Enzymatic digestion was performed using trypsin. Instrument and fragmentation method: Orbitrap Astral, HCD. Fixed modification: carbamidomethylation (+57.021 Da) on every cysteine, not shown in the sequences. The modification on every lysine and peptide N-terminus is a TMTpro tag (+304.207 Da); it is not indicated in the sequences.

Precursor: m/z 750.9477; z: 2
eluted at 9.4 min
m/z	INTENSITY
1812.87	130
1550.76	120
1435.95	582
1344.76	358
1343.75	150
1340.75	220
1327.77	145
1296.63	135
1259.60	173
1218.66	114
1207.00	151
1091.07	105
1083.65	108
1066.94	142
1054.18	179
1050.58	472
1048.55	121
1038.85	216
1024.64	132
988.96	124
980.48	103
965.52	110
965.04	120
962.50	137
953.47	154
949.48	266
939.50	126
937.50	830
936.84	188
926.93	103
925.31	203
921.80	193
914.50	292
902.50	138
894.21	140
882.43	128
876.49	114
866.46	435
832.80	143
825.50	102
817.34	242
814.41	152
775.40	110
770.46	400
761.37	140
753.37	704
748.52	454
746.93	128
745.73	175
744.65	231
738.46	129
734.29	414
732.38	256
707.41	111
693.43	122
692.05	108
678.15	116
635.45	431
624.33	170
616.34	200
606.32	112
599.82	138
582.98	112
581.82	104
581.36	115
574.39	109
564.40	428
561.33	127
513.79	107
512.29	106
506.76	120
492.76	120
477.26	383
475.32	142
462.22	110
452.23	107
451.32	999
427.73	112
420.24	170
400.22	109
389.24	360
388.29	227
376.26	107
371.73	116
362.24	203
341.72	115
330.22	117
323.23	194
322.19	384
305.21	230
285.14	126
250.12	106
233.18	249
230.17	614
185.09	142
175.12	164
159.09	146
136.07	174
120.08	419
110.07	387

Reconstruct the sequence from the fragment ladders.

Precursor neutral mass is 1499.881 Da (m/z 750.9477, charge state 2+).

Take water plus a proton (19.018) as the start and read the y series from the C-terminus:
y1 451.32: +432.30 = K(+304.21)
y2 564.40: +113.08 = L/I
y3 635.45: +71.05 = A
y4 748.52: +113.07 = L/I
y6 1024.64: +276.12 = maybe E + F; order not shown
From the final y ion to the whole peptide (MH+): 476.25 = maybe D + G, after taking off the terminal +304.21; order not shown

The b series is read from the N-terminus and starts from a proton (1.007):
b1 362.24: +361.23 = G with the terminal +304.21
b2 477.26: +115.02 = D
b3 624.33: +147.07 = F
b4 753.37: +129.04 = E
b5 866.46: +113.09 = L/I
b6 937.50: +71.04 = A
b7 1050.58: +113.08 = L/I
Delta (MH+ - H2O - last b): 432.30 = K(+304.21)

Sequence matched: GDFELALK (theoretical mass 1499.884 Da). The masses do not tell L from I, so that choice is not read from the ladders.

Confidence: 0.99
Fragment annotation: 451.32 = y_1; 937.50 = b_6; 753.37 = b_4; 1050.58 = b_7; 748.52 = y_4; 866.46 = b_5; 635.45 = y_3; 564.40 = y_2; 120.08 = F immonium; 477.26 = b_2; 305.21 = tag ion; 362.24 = b_1; 624.33 = b_3; 1024.64 = y_6; 561.33 = y_7-H2O++; 606.32 = b_3-H2O